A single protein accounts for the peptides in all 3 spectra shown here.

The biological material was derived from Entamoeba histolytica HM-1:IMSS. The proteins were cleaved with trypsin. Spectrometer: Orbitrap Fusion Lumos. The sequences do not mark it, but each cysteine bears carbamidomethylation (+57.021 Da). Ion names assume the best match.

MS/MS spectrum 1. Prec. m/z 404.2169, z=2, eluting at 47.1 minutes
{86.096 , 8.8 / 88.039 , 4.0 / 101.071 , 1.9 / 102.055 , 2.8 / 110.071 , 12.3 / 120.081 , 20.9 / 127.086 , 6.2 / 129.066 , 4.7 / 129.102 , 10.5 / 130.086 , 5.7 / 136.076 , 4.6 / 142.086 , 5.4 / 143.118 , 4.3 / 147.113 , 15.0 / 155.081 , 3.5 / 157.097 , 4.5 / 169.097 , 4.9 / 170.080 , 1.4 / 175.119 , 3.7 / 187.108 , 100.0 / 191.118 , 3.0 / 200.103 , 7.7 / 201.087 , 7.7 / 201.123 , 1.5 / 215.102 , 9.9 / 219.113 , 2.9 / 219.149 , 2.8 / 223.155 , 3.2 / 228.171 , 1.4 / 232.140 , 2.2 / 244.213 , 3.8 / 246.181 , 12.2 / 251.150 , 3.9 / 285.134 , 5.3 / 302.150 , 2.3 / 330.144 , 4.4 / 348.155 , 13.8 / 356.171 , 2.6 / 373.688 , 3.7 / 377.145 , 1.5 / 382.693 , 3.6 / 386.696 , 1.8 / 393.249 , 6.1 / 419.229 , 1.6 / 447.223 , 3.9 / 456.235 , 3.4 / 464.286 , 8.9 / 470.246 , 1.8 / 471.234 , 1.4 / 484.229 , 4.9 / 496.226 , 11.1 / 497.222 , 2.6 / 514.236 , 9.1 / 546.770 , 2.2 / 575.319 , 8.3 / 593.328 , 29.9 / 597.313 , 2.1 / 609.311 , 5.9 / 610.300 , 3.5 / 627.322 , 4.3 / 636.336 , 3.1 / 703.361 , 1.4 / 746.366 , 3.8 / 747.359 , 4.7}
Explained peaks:
  147.113 y1
  246.181 y2
  393.249 y3
  464.286 y4
  593.328 y5
  215.102 b2
  129.102 y1-H2O
  130.086 y1-NH3
  228.171 y2-H2O
  575.319 y5-H2O
  88.039 a1
  187.108 a2
  191.118 int. AF-CO
  201.087 int. EA
  219.113 int. AF
  330.144 int. EAF-H2O
  348.155 int. EAF
  447.223 int. VEAF
  102.055 E immonium
  120.081 F immonium
Matches:
- DVEAFVK: confident, 99%

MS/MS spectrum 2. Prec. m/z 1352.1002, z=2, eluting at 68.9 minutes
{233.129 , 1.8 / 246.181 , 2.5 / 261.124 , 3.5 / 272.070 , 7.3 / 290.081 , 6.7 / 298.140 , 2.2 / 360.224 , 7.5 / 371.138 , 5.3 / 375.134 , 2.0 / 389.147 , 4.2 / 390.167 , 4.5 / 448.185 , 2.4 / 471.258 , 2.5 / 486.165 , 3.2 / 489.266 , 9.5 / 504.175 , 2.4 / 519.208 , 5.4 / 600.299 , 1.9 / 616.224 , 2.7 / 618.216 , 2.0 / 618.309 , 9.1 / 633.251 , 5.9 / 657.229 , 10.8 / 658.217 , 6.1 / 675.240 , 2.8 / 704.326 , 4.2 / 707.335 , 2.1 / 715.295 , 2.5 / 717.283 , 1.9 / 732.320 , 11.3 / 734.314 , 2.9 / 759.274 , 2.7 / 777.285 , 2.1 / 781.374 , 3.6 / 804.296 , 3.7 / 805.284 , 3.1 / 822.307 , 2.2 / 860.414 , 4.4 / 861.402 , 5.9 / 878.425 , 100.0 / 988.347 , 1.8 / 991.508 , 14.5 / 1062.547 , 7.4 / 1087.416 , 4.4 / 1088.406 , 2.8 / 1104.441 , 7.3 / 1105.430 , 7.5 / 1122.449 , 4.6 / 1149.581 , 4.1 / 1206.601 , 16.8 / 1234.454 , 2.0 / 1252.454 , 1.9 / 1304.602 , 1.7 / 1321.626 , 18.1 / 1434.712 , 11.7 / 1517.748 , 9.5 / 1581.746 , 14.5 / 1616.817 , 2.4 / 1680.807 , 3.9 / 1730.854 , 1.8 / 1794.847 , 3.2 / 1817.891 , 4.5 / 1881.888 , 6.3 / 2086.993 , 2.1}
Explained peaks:
  246.181 y2
  360.224 y3
  489.266 y4
  618.309 y5
  781.374 y6
  878.425 y7
  991.508 y8
  1062.547 y9
  1149.581 y10
  1206.601 y11
  1321.626 y12
  1434.712 y13
  1581.746 y14
  1680.807 y15
  1794.847 y16
  1881.888 y17
  290.081 b2
  389.147 b3
  504.175 b4
  618.216 b5
  675.240 b6
  822.307 b7
  1122.449 b10
  471.258 y4-H2O
  600.299 y5-H2O
  860.414 y7-H2O
  861.402 y7-NH3
  1304.602 y12-NH3
  1517.748 y14-CH4SO
  1616.817 y15-CH4SO
  1730.854 y16-CH4SO
  1817.891 y17-CH4SO
  272.070 b2-H2O
  371.138 b3-H2O
  486.165 b4-H2O
  657.229 b6-H2O
  658.217 b6-NH3
  804.296 b7-H2O
  805.284 b7-NH3
  1104.441 b10-H2O
  1105.430 b10-NH3
  1252.454 b11-NH3
  233.129 int. PY-CO
  261.124 int. PY
  375.134 int. CVD
  390.167 int. PYE
  448.185 int. SNVM[Oxidation]
  519.208 int. PYEE
  633.251 int. PYEEN
  732.320 int. PYEENV
Matches:
- ECVDNGFSNVM[Oxidation]IDGSALPYEENVK: confident, 99%

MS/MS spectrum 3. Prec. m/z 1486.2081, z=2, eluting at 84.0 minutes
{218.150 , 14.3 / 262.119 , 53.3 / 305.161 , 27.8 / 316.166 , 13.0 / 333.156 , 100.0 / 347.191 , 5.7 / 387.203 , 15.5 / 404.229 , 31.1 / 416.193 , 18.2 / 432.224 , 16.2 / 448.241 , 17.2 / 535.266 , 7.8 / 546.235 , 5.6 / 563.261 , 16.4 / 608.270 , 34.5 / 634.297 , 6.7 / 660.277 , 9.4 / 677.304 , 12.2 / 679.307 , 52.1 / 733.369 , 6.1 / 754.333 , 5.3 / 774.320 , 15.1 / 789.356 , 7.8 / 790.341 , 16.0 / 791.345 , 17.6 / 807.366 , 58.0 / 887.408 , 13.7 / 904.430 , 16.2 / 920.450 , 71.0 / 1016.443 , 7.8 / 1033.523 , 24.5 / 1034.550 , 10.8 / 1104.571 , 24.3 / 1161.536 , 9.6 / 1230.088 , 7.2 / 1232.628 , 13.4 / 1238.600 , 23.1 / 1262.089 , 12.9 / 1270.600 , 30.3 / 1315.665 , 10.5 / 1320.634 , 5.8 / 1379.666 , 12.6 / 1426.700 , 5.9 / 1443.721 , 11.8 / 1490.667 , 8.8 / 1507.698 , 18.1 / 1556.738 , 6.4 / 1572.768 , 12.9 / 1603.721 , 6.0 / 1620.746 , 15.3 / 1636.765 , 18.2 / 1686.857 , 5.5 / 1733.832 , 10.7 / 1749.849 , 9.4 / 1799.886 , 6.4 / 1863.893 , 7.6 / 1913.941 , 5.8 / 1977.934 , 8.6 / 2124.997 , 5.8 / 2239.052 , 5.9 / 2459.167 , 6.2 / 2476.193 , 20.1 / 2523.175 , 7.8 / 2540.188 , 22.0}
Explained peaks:
  218.150 y2
  347.191 y3
  448.241 y4
  608.270 y5
  679.307 y6
  807.366 y7
  920.450 y8
  1104.571 y10
  1232.628 y11
  1379.666 y12
  1636.765 y14
  1749.849 y15
  1863.893 y16
  1977.934 y17
  2124.997 y18
  2239.052 y19
  2540.188 y22
  1270.600 y22++
  262.119 b3
  333.156 b4
  432.224 b5
  733.369 b8
  789.356 y7-H2O
  790.341 y7-NH3
  1315.665 y12-CH4SO
  1443.721 y13-CH4SO
  1572.768 y14-CH4SO
  1799.886 y16-CH4SO
  1913.941 y17-CH4SO
  2476.193 y22-CH4SO
  2523.175 y22-NH3
  1238.600 y22-CH4SO++
  1262.089 y22-NH3++
  305.161 a4
  404.229 a5
  416.193 int. PGFN
  563.261 int. PGFNF
  677.304 int. PGFNFN
Matches:
- GGFAVPGFNFNNLEQM[Oxidation]QAIIQACTEAK: confident, 99%

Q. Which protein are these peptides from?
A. fructose-bisphosphate aldolase (EHI_098570, C4LXD7).

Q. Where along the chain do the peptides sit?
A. GGFAVPGFNFNNLEQMQAIIQACTEAK (26-52), ECVDNGFSNVMIDGSALPYEENVK (110-133), DVEAFVK (175-181).

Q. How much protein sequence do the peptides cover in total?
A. The peptides cover 58 of the 330 residues, i.e. 18%.